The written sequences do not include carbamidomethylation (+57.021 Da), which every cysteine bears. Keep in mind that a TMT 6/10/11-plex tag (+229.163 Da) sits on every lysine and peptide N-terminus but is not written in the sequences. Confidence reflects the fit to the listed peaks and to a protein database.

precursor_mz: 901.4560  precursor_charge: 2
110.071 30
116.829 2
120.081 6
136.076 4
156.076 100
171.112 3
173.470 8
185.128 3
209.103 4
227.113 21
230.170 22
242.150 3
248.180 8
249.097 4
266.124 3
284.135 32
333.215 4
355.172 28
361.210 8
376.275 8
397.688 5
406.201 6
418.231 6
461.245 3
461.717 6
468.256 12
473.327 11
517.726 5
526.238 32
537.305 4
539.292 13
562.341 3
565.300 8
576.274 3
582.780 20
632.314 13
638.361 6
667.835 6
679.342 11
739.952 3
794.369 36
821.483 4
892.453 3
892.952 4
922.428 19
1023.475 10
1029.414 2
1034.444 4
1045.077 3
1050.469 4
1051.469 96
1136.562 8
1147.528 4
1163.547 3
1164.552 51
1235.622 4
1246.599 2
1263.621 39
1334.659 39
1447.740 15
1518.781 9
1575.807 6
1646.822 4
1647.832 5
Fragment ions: {"156.076": "y1", "227.113": "y2", "284.135": "y3", "355.172": "y4", "468.256": "y5", "539.292": "y6", "638.361": "y7", "361.210": "b1", "418.231": "b2", "565.300": "b3", "679.342": "b4", "794.369": "b5", "922.428": "b6", "1051.469": "b7", "1164.552": "b8", "1263.621": "b9", "1334.659": "b10", "1447.740": "b11", "1518.781": "b12", "1575.807": "b13", "209.103": "y2-H2O", "266.124": "y3-H2O", "1034.444": "b7-NH3", "1147.528": "b8-NH3", "1246.599": "b9-NH3", "333.215": "a1", "537.305": "a3", "1023.475": "a7", "1136.562": "a8", "1235.622": "a9", "892.453": "prec-H2O 2+", "171.112": "int. VA", "185.128": "int. AL", "242.150": "int. LAG", "110.071": "imm(H)", "120.081": "imm(F)", "230.170": "intact tag", "892.952": "prec-H2O 2+ isotope"}
Ranked matches:
1. MGFNDQEIVALAGAH (99%)
Mods: only the fixed ones
Elemental formula: C76[13C]4H125N20[15N]O24S
Calculated mass: 1800.9032 Da
Matched intensity: 79%
Cleavages seen: 14 of 14
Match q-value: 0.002
Source protein: Peroxidase (CTHT_0054130, G0SBM7)
Location: 225-239
Organism: Chaetomium thermophilum
Residues whose order the peaks leave open: none

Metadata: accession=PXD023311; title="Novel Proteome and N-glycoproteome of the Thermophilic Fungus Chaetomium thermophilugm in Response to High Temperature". The material is from Thermochaetoides thermophila. The sample: strain: CGMCC 3.17990; material: mycelium; medium: CCM medium; time: 3 days growth; temperature: 30, 50 and 55 °C mixed in one TMT set; fraction: 16. The digesting enzyme was trypsin. Run on Q Exactive Plus, fragmented with HCD.